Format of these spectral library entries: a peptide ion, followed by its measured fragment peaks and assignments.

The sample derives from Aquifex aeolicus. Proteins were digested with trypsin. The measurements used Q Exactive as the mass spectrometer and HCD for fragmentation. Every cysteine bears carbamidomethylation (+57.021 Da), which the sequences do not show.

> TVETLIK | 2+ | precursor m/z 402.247
	155.117 (0.04)
	157.134 (0.11)
	159.076 (0.02)
	169.133 (0.02)
	173.129 (1.00) (a2)
	175.119 (0.08)
	183.113 (0.03) (b2-H2O)
	183.149 (0.02)
	185.092 (0.02)
	185.128 (0.02)
	187.144 (0.05) (internal TL-CO)
	197.129 (0.04) (internal TL-H2O)
	199.180 (0.03)
	201.124 (0.21) (b2)
	213.087 (0.06) (internal ET-H2O)
	215.139 (0.10) (internal TL)
	218.149 (0.02)
	229.118 (0.04) (internal VE)
	231.098 (0.05) (internal ET)
	242.186 (0.02) (y2-H2O)
	243.133 (0.05)
	258.145 (0.02)
	260.197 (0.15) (y2)
	268.165 (0.03)
	274.187 (0.02)
	276.156 (0.02)
	288.203 (0.02)
	289.170 (0.05)
	301.813 (0.02)
	308.161 (0.02)
	310.176 (0.02)
	312.158 (0.02) (b3-H2O)
	319.162 (0.03)
	326.171 (0.15) (internal ETL-H2O)
	330.166 (0.02) (b3)
	344.182 (0.15) (internal ETL)
	373.279 (0.05) (y3)
	381.214 (0.03)
	389.239 (0.02)
	404.944 (0.02)
	411.259 (0.02)
	419.995 (0.04)
	425.240 (0.02)
	429.272 (0.02)
	431.222 (0.02)
	450.203 (0.02)
	457.266 (0.02) (internal ETLI)
	472.289 (0.02)
	474.328 (0.09) (y4)
	480.282 (0.03)
	545.309 (0.02)
	563.286 (0.05)
	574.362 (0.03)
	577.335 (0.08)
	585.362 (0.12) (y5-H2O)
	590.331 (0.02)
	599.336 (0.02)
	603.372 (0.54) (y5)
	617.350 (0.05)
	632.384 (0.03)
	692.325 (0.05)
	694.427 (0.02)
	702.443 (0.10) (y6)
	703.437 (0.03)
Confidence: 99%

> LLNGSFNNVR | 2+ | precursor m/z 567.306
	167.082 (0.07)
	175.119 (0.09) (y1)
	185.056 (0.08)
	185.092 (0.13)
	185.165 (0.03)
	187.145 (0.03)
	195.077 (0.07)
	197.128 (0.04)
	199.180 (0.56) (a2)
	211.107 (0.05)
	213.087 (0.04)
	215.139 (0.04)
	227.175 (0.18) (b2)
	228.133 (0.04) (internal LN)
	231.080 (0.04)
	249.090 (0.33)
	249.158 (0.04)
	259.074 (0.12)
	260.197 (0.03)
	277.086 (0.18)
	280.947 (0.02)
	284.124 (0.04)
	294.180 (0.06)
	388.228 (0.03) (y3)
	406.146 (0.03)
	407.265 (0.04)
	413.167 (0.10)
	428.743 (0.33)
	444.319 (0.05)
	455.186 (0.04)
	473.184 (0.03)
	502.270 (0.08) (y4)
	514.719 (0.04)
	519.778 (0.03)
	526.250 (0.07)
	534.780 (0.05)
	535.287 (0.06)
	548.767 (0.03)
	573.357 (0.05)
	597.286 (0.19)
	649.340 (0.17) (y5)
	665.351 (0.03)
	682.387 (0.04)
	710.376 (0.08)
	720.339 (0.03)
	736.373 (0.10) (y6)
	759.423 (0.12)
	793.395 (0.36) (y7)
	803.385 (0.04)
	808.358 (0.04)
	856.310 (0.04)
	856.477 (0.73)
	872.396 (0.05)
	889.440 (0.03)
	890.423 (0.13)
	907.437 (1.00) (y8)
	907.619 (0.05)
	918.409 (0.04)
	919.400 (0.03)
	922.422 (0.04)
	967.507 (0.04)
	995.494 (0.05)
	1020.519 (0.08) (y9)
	1031.484 (0.04)
Confidence: 99%

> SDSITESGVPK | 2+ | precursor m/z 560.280
	152.163 (0.02)
	155.118 (0.04)
	157.061 (0.20)
	157.133 (0.02)
	159.113 (0.02)
	173.129 (0.23) (internal SI-CO)
	175.071 (0.15) (a2)
	175.119 (0.11)
	185.129 (0.02)
	186.088 (0.02)
	201.123 (0.08) (internal SI)
	203.066 (0.39) (b2)
	215.139 (0.04) (internal IT)
	216.134 (0.02)
	226.155 (0.11) (y2-H2O)
	229.156 (0.02)
	231.097 (0.05) (internal TE)
	244.094 (0.03)
	244.166 (1.00) (y2)
	245.078 (0.02)
	262.102 (0.02) (a3)
	272.088 (0.29) (b3-H2O)
	272.122 (0.04)
	288.203 (0.16)
	290.098 (0.32) (b3)
	302.171 (0.02) (internal SIT)
	314.173 (0.02)
	327.165 (0.03)
	339.167 (0.05)
	343.234 (0.04) (y3)
	345.176 (0.02)
	355.199 (0.03)
	357.176 (0.17)
	374.209 (0.02)
	385.172 (0.07) (b4-H2O)
	400.254 (0.04) (y4)
	446.224 (0.05)
	450.245 (0.08) (y9-H2O^2)
	456.209 (0.07)
	474.221 (0.08)
	487.288 (0.17) (y5)
	505.195 (0.02)
	508.252 (0.02) (y10-NH3^2)
	539.248 (0.04)
	542.291 (0.02)
	557.260 (0.03)
	616.331 (0.16) (y6)
	638.313 (0.03)
	717.378 (0.85) (y7)
	830.465 (0.13) (y8)
	917.493 (0.26) (y9)
	922.425 (0.03)
Confidence: 99%

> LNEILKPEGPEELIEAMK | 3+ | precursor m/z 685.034
	157.134 (0.16)
	183.113 (0.14)
	191.118 (0.12)
	197.128 (0.30)
	200.140 (0.12) (a2)
	201.087 (0.17)
	201.124 (0.13)
	211.108 (0.14) (b2-NH3)
	213.087 (0.16)
	215.139 (1.00)
	216.098 (0.13)
	225.123 (0.45)
	228.134 (0.43) (b2)
	229.155 (0.26)
	242.186 (0.16)
	243.134 (0.46)
	244.092 (0.13)
	254.149 (0.19)
	261.157 (0.13)
	274.187 (0.13)
	284.124 (0.17)
	300.155 (0.32)
	305.154 (0.15)
	305.177 (0.15)
	317.161 (0.20)
	355.198 (0.12)
	357.176 (0.35) (b3)
	367.234 (0.29)
	406.229 (0.21)
	425.243 (0.17)
	478.235 (0.12) (y4)
	537.272 (0.16)
	565.612 (0.25)
	575.301 (0.16)
	575.803 (0.22)
	591.316 (0.12) (y5)
	640.315 (0.12)
	671.832 (0.24) (y12^2)
	704.394 (0.12) (y6)
	735.880 (0.22) (y13^2)
	744.463 (0.31)
	753.399 (0.13)
	797.419 (0.20)
	799.393 (0.31)
	833.446 (0.13) (y7)
	839.419 (0.30)
	847.916 (0.93)
	857.544 (0.21)
	863.436 (0.13)
	865.428 (0.15)
	898.485 (0.12)
	899.476 (0.13)
	913.479 (0.13) (y16^2)
	928.582 (0.22)
	937.495 (0.20)
	952.522 (0.18)
	955.492 (0.77)
	963.502 (0.16)
	1108.571 (0.13)
	1116.558 (0.12) (y10)
	1125.597 (0.34)
	1128.666 (0.29)
	1150.602 (0.13)
	1342.657 (0.61) (y12)
Confidence: 99%